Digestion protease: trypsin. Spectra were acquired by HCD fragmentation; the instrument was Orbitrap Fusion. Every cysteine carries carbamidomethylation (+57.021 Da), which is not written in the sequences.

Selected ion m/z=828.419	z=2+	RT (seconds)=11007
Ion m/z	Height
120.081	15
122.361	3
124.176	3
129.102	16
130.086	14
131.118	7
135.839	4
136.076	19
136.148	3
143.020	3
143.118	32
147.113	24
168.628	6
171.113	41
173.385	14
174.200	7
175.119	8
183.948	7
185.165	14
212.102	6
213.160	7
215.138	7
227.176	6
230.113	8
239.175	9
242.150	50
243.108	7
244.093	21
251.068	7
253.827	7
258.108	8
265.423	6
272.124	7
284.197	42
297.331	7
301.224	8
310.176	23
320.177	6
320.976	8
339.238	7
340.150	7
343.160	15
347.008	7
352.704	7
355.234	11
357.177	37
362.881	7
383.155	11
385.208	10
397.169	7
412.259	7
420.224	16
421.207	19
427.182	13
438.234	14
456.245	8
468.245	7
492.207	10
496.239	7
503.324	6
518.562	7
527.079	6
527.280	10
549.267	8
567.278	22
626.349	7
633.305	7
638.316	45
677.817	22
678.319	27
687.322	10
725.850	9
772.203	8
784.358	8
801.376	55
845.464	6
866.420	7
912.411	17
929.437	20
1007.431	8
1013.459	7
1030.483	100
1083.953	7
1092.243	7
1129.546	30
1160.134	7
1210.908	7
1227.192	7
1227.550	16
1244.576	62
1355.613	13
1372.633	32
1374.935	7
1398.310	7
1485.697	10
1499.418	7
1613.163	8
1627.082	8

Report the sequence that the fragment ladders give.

Taking the precursor at m/z 828.419 with its charge of 2+, we get a neutral mass of 1654.823 Da.

Stepping through the y ions from the C-terminus, beginning from water plus a proton (19.018):
y1 147.113: +128.095 = K
y2 310.176: +163.063 = Y
y3 438.234: +128.058 = Q
y4 567.278: +129.044 = E
y5 638.316: +71.038 = A
y6 801.376: +163.060 = Y
y7 929.437: +128.061 = Q
y8 1030.483: +101.046 = T
y9 1129.546: +99.063 = V
y10 1244.576: +115.030 = D
y11 1372.633: +128.057 = Q
What is left from the last y ion to MH+: 283.20 = a gap that this step does not resolve

Beginning at a proton (1.007), read the b ions from the N-terminus:
b2 171.113: +170.106 = a mass that would fit A + V, or G + L/I
b3 284.197: +113.084 = L/I
b4 412.259: +128.062 = Q
b5 527.280: +115.021 = D
b6 626.349: +99.069 = V

The steps fix {170.106}LQDVTQYAEQYK, where a mass stands for residues that they leave open. Mass does not tell L from I, so L stands for either.

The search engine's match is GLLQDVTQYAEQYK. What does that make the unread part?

170.106 = GL (calculated 170.106)
Total: 1654.820 Da calculated, 1654.823 Da from the precursor.

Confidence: confident, 99%
Ion assignments: 129.102 is y1-H2O | 130.086 is y1-NH3 | 136.076 is Y immonium | 143.118 is a2 | 147.113 is y1 | 171.113 is b2 | 212.102 is int. TQ-H2O | 227.176 is int. LL | 230.113 is int. TQ | 242.150 is int. LQ | 244.093 is int. QD | 258.108 is int. EQ | 284.197 is b3 | 310.176 is y2 | 343.160 is int. QDV | 355.234 is int. LLQ | 357.177 is int. LQD | 412.259 is b4 | 420.224 is y3-H2O | 421.207 is y3-NH3 | 438.234 is y3 | 456.245 is int. LQDV | 492.207 is int. QYAE | 527.280 is b5 | 549.267 is y4-H2O | 567.278 is y4 | 626.349 is b6 | 638.316 is y5 | 677.817 is y11-H2O++ | 678.319 is y11-H2O++ isotope | 784.358 is y6-NH3 | 801.376 is y6 | 912.411 is y7-NH3 | 929.437 is y7 | 1013.459 is y8-NH3 | 1030.483 is y8 | 1129.546 is y9 | 1227.550 is y10-NH3 | 1244.576 is y10 | 1355.613 is y11-NH3 | 1372.633 is y11